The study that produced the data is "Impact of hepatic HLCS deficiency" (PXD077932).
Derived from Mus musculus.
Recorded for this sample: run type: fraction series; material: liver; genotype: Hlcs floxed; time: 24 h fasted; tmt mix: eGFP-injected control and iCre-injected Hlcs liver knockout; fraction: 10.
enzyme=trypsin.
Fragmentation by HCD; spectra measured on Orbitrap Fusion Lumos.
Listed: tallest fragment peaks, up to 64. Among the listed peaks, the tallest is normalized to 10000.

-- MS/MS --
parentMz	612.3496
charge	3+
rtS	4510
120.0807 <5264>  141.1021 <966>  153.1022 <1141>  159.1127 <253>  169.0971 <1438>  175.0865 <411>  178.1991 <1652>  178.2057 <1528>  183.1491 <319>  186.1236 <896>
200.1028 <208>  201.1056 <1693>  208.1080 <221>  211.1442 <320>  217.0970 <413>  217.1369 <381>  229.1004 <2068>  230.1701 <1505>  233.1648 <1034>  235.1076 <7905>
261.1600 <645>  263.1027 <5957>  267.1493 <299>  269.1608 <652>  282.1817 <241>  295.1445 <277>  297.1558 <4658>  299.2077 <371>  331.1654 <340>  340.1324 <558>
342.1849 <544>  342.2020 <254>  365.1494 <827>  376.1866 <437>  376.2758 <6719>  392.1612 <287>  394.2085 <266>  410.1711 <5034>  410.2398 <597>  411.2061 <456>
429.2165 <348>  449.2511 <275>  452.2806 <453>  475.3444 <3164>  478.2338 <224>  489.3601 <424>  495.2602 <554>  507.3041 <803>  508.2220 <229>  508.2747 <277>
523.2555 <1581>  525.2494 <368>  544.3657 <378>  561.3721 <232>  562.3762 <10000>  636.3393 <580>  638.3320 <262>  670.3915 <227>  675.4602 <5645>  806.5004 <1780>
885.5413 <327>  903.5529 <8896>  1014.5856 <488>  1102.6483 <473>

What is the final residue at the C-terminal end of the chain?
Lysine, written K.

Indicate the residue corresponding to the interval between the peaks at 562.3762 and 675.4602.
The peaks are 113.0840 apart, matching leucine or isoleucine (L/I) with residue mass 113.0841.

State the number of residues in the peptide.
14 residues in total.

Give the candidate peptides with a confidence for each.
#1 DFFLLPAQPMISVK[+229.1629] (confidence 99%)

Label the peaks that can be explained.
[(562.38, "y3"), (903.55, "y6"), (235.11, "a2"), (376.28, "y1"), (263.10, "b2"), (675.46, "y4"), (120.08, "Imm-F"), (410.17, "b3"), (297.16, "internal PAQ"), (475.34, "y2"), (229.10, "internal PM"), (806.50, "y5"), (201.11, "internal PM-CO"), (523.26, "b4"), (230.17, "whole tag"), (169.10, "internal PA"), (233.16, "internal FL-CO"), (141.10, "internal PA-CO"), (507.30, "y7-H2O²⁺"), (261.16, "internal FL"), (410.24, "internal LPAQ"), (636.34, "b5"), (495.26, "a4"), (342.18, "internal PMI"), (1014.59, "y7-NH3"), (1102.65, "y8"), (452.28, "y6²⁺"), (544.37, "y3-H2O"), (525.25, "internal PAQPM"), (429.22, "internal PMIS"), (885.54, "y6-H2O"), (211.14, "internal LP"), (183.15, "internal LP-CO"), (267.15, "internal FF-CO"), (392.16, "b3-H2O"), (295.14, "internal FF"), (394.21, "internal PAQP"), (638.33, "internal PAQPMI"), (282.18, "internal LPA"), (200.10, "internal AQ")]

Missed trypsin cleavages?
It has none.

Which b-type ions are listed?
b2, b3, b4 and b5.